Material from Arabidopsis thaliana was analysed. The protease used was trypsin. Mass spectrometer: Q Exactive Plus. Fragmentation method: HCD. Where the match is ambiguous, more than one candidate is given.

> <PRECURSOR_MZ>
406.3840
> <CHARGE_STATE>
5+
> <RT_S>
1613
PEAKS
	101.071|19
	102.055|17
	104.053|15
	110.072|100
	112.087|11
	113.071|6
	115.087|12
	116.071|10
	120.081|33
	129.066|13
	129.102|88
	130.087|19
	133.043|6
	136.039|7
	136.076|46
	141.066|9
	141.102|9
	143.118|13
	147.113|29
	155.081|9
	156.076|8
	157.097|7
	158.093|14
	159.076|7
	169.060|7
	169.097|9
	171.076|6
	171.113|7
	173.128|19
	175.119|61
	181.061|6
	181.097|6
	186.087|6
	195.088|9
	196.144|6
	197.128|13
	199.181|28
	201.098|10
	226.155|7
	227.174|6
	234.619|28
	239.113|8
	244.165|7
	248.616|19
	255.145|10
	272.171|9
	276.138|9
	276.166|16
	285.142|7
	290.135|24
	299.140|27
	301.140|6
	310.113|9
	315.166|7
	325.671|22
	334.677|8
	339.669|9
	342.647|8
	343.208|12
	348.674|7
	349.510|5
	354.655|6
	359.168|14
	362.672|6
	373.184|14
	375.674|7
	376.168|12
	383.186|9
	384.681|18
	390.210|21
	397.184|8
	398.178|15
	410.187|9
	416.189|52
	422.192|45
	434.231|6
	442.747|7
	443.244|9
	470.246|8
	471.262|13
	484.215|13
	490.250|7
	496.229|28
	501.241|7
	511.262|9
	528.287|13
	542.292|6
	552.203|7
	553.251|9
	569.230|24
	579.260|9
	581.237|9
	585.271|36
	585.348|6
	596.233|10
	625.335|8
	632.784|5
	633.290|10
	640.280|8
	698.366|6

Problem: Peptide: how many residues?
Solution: Length: 18 residues.

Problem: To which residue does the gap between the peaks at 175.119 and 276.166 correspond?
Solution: The match is threonine (T): gap 101.047, residue mass 101.048.

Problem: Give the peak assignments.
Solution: y1 at 175.119, y2 at 276.166, y3 at 390.210, y5 at 633.290, b3 at 359.168, b4 at 496.229, b4++ at 248.616, b5++ at 299.140, b6++ at 348.674, b12++ at 632.784, b12+++ at 422.192, y1-NH3 at 158.093, y3-NH3 at 373.184, y4-NH3 at 501.241, b5-H2O at 579.260, b5-H2O++ at 290.135, b6-H2O++ at 339.669, b7-H2O++ at 383.186, internal-HGD at 310.113, internal-SATH at 397.184, Q immonium at 101.071, M immonium at 104.053, H immonium at 110.072, R-NH3 immonium at 112.087

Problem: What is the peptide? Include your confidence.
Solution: SRDHTVSATHGDMDQNTR - 99%

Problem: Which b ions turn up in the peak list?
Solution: b3, b4, b5, b6 and b12.

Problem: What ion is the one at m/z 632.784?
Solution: The peak at m/z 632.784 is the ion b12++, which here means the first 12 residues (SRDHTVSATHGD), charge 2+.

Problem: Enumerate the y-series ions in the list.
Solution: y1, y2, y3 and y5.

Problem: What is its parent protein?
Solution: Eukaryotic initiation factor 4A-1 (EIF4A1, P41376), residues 300 to 317 (other genes whose proteins hold it: 7).